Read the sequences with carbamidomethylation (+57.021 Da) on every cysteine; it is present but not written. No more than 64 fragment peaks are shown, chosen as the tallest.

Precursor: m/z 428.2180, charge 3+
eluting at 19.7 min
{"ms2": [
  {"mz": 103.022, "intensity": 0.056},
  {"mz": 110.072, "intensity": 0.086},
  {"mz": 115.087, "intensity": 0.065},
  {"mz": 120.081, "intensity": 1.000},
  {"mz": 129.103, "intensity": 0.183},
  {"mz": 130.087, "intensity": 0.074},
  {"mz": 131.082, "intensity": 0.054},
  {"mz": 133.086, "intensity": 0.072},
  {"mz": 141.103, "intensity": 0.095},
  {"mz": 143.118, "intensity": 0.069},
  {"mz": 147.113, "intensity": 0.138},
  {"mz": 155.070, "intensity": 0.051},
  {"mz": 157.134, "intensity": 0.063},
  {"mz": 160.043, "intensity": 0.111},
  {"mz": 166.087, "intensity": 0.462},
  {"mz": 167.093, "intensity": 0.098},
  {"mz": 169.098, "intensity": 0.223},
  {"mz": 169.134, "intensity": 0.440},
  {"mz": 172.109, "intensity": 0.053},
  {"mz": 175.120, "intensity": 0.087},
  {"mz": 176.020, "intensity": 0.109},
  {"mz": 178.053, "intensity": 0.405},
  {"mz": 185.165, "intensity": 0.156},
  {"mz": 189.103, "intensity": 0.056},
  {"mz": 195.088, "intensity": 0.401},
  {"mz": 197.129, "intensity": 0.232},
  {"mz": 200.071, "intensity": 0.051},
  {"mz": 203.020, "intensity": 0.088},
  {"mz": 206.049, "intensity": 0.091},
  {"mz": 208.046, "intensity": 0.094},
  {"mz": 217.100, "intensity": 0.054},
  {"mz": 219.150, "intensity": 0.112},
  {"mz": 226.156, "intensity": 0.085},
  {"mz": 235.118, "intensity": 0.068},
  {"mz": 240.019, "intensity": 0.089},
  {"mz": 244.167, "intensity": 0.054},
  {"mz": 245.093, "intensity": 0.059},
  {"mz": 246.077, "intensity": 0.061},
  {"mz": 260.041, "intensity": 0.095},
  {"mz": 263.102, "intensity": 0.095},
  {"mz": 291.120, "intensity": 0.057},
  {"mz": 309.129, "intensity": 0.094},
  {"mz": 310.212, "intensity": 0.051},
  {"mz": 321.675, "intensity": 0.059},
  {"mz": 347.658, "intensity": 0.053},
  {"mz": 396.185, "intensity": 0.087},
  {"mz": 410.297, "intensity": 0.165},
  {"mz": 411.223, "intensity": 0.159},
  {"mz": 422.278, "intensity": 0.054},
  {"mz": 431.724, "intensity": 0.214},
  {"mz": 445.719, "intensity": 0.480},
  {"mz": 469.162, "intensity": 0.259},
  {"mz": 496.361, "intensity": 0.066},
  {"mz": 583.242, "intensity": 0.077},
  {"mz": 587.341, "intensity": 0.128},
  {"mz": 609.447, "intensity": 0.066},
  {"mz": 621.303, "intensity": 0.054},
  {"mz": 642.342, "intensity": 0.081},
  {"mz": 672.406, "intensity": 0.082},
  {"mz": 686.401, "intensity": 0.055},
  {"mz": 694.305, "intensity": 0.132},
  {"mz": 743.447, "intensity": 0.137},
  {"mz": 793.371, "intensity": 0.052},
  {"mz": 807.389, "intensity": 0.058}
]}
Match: GHNCPKPVLNF
ID confidence: confident, 99%
Close rivals: none
Molecular formula: C57H87N17O15S; Monoisotopic mass: 1281.6288 Da; Error: +2.6 ppm; From protein: Probable ATP-dependent RNA helicase DDX5 (DDX5, P17844); Position in protein: 86-96; Stretches of unproven order: G1-H2, P5-K6, L9-N10
Peak identities:
imm H: 110.072
imm F: 120.081
b(3)++: 155.070
y(1): 166.087
a(2): 167.093
b(2): 195.088
y(2)-NH3: 263.102
b(3)-H2O: 291.120
b(3): 309.129
int(PVL): 310.212
b(6)++: 347.658
b(7)++: 396.185
int(PKPV): 422.278
b(8)++: 445.719
b(4): 469.162
b(6): 694.305

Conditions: The sample analysed here came from Homo sapiens. Conditions of this sample: treatment: anti-DDX4 immunoprecipitation; extract: immunoprecipitate. Enzyme used for proteolysis: trypsin. Note that the data were acquired on LTQ Orbitrap Elite with HCD fragmentation.